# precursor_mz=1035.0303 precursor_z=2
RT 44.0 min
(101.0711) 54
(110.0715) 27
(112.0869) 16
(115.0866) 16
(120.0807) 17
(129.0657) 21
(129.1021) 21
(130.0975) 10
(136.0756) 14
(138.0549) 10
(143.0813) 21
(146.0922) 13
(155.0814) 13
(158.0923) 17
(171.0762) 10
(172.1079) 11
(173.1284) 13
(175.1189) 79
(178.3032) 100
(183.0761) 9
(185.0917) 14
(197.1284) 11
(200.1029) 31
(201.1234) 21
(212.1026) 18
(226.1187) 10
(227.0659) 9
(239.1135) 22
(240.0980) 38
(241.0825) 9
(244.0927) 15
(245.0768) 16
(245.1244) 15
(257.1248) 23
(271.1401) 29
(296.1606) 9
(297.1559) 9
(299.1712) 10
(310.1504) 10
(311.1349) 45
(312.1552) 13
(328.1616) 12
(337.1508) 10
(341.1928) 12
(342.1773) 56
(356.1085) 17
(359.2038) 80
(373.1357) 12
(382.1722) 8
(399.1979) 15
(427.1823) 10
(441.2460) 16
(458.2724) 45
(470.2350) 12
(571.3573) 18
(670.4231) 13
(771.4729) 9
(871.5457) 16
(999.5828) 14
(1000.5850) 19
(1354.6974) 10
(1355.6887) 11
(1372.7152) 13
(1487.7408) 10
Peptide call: AAQQAIDQEDEVTVIVPSR (0.99)
Elemental formula: C87H145N25O33
Source protein: Talin-2 (O3P69_000954, A0AAW0UWY4)
Neutral mass: 2068.046 Da
Peak assignments: 101.0711: immonium Q, 112.0869: immonium R-NH3, 115.0866: a2, 143.0813: b2, 158.0923: y1-NH3, 175.1189: y1, 245.1244: y2-NH3, 271.1401: b3, 328.1616: AQQ internal, 341.1928: y3-H2O, 342.1773: y3-NH3, 359.2038: y3, 373.1357: DQE internal, 382.1722: b4-NH3, 399.1979: b4, 441.2460: y4-NH3, 458.2724: y4, 470.2350: b5, 571.3573: y5, 670.4231: y6, 771.4729: y7, 999.5828: y9

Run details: organism=Scylla paramamosain. The enzyme used for digestion was trypsin. How were the spectra acquired? On Orbitrap Fusion Lumos, using HCD.